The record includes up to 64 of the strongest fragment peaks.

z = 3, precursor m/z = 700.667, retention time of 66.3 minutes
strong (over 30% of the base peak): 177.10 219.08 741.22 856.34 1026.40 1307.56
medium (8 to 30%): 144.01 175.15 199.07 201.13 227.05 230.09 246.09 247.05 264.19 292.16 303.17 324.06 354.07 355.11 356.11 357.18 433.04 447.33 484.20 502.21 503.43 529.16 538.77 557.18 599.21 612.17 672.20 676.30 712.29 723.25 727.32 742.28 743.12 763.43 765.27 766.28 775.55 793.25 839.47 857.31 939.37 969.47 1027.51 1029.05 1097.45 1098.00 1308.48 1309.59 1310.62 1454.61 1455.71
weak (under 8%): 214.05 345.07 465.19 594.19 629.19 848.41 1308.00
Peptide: [+57.0215]-FSPEKFPLAGLDENYC[+57.0215]R
Certainty: favoured
Could also be: -
Neutral mass: 2098.979 Da
Assigned peaks:
177.10: a1
1307.56: y11
1026.40: y8
856.34: y6
741.22: y5
502.21: b8^2+
1097.45: y9
612.17: y4
857.31: y6 13C
742.28: y5 13C
969.47: y7
264.19: a2
1027.51: y8 13C
292.16: b2
175.15: y1
939.37: y16-H2O^2+
1454.61: y12
723.25: y5-H2O
629.19: b5-NH3
594.19: y4-H2O

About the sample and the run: Proteins were subjected to digestion with trypsin. Which fragmentation method? HCD. MS2 resolution: low (0.5 m/z tolerance).